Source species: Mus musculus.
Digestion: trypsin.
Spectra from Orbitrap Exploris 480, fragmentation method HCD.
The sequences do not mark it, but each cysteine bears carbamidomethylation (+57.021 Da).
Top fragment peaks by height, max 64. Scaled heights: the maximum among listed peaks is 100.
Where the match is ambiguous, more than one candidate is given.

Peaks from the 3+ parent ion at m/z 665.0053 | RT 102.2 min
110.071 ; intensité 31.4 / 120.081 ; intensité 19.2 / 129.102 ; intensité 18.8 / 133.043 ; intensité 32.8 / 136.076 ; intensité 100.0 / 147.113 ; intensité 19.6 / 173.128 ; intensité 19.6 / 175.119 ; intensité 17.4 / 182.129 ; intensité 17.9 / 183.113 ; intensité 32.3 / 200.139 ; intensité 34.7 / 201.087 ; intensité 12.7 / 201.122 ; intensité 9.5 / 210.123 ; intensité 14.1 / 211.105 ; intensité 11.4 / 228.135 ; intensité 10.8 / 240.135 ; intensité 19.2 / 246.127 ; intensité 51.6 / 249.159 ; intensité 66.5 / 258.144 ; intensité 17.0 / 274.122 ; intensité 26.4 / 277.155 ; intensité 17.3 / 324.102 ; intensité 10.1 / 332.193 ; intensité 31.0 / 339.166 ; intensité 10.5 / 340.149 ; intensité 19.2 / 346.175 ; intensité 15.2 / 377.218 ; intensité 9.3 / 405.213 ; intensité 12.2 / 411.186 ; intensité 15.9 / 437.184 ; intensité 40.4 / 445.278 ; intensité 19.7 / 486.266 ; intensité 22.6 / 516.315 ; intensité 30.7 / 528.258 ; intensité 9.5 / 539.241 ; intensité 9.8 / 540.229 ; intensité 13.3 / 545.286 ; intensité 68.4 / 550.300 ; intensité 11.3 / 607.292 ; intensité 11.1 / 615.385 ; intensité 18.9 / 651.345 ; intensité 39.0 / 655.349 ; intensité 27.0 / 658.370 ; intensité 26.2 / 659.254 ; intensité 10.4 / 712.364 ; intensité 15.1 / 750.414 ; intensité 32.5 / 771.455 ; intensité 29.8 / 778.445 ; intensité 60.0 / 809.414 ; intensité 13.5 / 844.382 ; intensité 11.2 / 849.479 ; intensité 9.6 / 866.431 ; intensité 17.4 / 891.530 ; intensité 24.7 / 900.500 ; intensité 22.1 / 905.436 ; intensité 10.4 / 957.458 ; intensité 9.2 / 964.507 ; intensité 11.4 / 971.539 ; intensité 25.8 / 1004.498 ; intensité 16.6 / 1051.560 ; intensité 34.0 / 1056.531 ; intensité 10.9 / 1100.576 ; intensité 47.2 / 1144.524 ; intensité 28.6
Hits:
  ERVTPPEGYDVVTVFRE (secure, 99%)
Precursor error: -0.6 ppm; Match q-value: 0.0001; Species: Mus musculus; Observed mass: 1991.994 Da; Stretches of unproven order: E1-T4, P5-E7, V14-E17
Matched peaks:
mz,ion
550.300,y4
651.345,y5
750.414,y6
849.479,y7
964.507,y8
486.266,b4
809.414,b7
405.213,b7(2+)
866.431,b8
1144.524,b10
120.081,imm F
136.076,imm Y
Looks chimeric with: LYCIYVAIGQK (2+, m/z 664.36): y1 147.113, b2 277.155, y3 332.193, b3 437.184, y4 445.278, y5 516.315, y6 615.385, y7 778.445, y8 891.530, y9 1051.560